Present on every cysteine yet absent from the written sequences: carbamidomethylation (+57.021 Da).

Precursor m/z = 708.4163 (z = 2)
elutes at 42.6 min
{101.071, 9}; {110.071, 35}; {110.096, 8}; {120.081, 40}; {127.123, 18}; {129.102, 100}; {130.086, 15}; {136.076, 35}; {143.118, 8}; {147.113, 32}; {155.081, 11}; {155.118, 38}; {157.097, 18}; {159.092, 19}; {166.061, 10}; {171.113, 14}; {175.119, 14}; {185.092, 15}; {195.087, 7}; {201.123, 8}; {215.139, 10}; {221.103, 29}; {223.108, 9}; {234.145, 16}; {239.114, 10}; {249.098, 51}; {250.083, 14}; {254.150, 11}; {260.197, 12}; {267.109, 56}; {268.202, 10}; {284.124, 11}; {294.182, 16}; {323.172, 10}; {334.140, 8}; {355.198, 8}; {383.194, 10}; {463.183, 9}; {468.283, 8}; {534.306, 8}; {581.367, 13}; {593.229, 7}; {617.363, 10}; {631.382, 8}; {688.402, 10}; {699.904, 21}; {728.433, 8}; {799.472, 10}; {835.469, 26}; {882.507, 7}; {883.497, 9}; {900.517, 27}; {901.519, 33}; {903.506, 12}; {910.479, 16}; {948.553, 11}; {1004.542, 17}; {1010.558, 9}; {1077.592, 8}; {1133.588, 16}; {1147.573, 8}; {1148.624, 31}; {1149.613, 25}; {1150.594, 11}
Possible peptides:
1. [Delta:H(2)C(2)]-KLAEIFATQQLK, moderate
Peaks accounted for:
y1	147.113
y2	260.197
y5	617.363
y6	688.402
y7	835.469
y8	948.553
y9	1077.592
y10	1148.624
b1	155.118
b2	268.202
b4	468.283
b5	581.367
b6	728.433
b7	799.472
b8	900.517
y1-H2O	129.102
y1-NH3	130.086
b8-H2O	882.507
b8-NH3	883.497
b9-H2O	1010.558
a1	127.123
precursor-NH3++	699.904
imm(Q)	101.071
imm(F)	120.081

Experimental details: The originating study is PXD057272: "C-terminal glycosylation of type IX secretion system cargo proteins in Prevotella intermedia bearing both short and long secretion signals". Sampled organism(s): Prevotella intermedia ATCC 25611 = DSM 20706. The sample: strain: ATCC 25611; medium: brain-heart infusion and tryptic soy broth with hemin, vitamin K and cysteine; time: 24 h growth. The sample was digested using trypsin. Source instrument: Orbitrap Fusion Lumos.